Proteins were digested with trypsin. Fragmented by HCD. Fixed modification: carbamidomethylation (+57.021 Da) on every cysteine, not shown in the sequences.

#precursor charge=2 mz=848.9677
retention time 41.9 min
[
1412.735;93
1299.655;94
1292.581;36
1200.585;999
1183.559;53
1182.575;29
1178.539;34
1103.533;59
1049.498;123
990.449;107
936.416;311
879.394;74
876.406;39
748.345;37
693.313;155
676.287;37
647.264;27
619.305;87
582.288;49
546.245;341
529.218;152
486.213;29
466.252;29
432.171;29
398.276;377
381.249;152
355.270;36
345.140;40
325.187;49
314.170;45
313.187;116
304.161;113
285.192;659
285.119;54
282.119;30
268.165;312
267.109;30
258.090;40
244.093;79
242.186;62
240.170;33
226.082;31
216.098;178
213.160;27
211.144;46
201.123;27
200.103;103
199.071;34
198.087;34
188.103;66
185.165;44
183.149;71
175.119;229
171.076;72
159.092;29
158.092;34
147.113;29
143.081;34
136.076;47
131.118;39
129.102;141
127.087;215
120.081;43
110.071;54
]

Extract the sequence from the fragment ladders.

The precursor, m/z 848.9677 with charge state 2+, has neutral mass 1695.921 Da.

y ions: C-terminus first, starting mass water plus a proton (19.018):
y1 175.119: +156.101 = R
y2 304.161: +129.042 = E
y? 619.305: +315.144 = a gap, not read here
y? 748.345: +129.040 = E
y? 876.406: +128.061 = Q
y? 990.449: +114.043 = N
y? 1103.533: +113.084 = L/I
y? 1200.585: +97.052 = P
y? 1299.655: +99.070 = V
y? 1412.735: +113.080 = L/I
From the last y ion up to MH+: 284.19 = possibly K + R

b ions: N-terminus first, starting mass one proton (1.007):
b2 285.192: +284.185 = possibly K + R
b3 398.276: +113.084 = L/I

Reading, N- to C-terminus: (284.185 Da)LVPLNQE(315.144 Da)ER (unresolved stretches are given as masses). L stands for leucine or isoleucine, which have the same mass.

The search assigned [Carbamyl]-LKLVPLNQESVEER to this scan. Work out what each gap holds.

[Carbamyl]-LK accounts for the 284.185 gap (calc. 284.185).
SVE accounts for the 315.144 gap (calc. 315.143).
The whole peptide comes to 1695.916 Da, against 1695.921 measured.

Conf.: high, 99%
Fragment annotation: 1200.585 y10 | 285.192 b2 | 398.276 b3 | 268.165 b2-17 | 175.119 y1 | 381.249 b3-17 | 129.102 a1 | 304.161 y2 | 990.449 y8 | 1299.655 y11 | 1412.735 y12 | 619.305 y5 | 183.149 PL-28 internal | 242.186 KL internal | 1103.533 y9 | 1183.559 y10-17 | 582.288 PLNQE internal | 325.187 PLN internal | 211.144 PL internal | 185.165 LV-28 internal | 345.140 QES internal | 876.406 y7 | 748.345 y6 | 158.092 y1-17 | 1182.575 y10-18 | 213.160 LV internal
Likely also present: NTSTNEIGWFPCNR (2+), giving 216.098 b2 | 546.245 y4 | 647.264 b6 | 693.313 y5 | 879.394 y6 | 936.416 y7 | 1049.498 y8 | 1178.539 y9 | 1292.581 y10